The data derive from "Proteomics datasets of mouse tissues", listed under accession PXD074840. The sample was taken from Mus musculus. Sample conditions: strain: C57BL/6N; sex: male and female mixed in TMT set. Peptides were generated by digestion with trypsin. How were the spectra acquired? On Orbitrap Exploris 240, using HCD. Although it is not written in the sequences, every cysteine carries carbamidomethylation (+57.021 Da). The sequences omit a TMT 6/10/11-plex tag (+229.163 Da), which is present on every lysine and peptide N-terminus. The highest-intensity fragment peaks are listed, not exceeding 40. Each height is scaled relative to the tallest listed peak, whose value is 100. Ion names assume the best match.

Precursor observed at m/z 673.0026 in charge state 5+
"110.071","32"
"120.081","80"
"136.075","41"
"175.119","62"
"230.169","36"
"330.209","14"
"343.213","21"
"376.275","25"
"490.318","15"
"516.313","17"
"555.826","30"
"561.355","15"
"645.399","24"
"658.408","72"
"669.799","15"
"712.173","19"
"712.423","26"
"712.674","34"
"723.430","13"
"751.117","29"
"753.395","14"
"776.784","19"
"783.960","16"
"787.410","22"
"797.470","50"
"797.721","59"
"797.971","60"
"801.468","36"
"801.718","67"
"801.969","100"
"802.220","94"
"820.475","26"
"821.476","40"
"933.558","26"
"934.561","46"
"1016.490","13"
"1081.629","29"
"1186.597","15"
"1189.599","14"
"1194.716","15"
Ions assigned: 175.119 y1 +R, 516.313 y4 +LID, 751.117 y15^3, 343.213 b4^2, 555.826 b9^2, 821.476 b6-18, 230.169 intact tag
Sequence: IEGRPGASLPPLNLKELEKDLIDR (60%) or anything else (40%)
Neutral mass: 3359.977 Da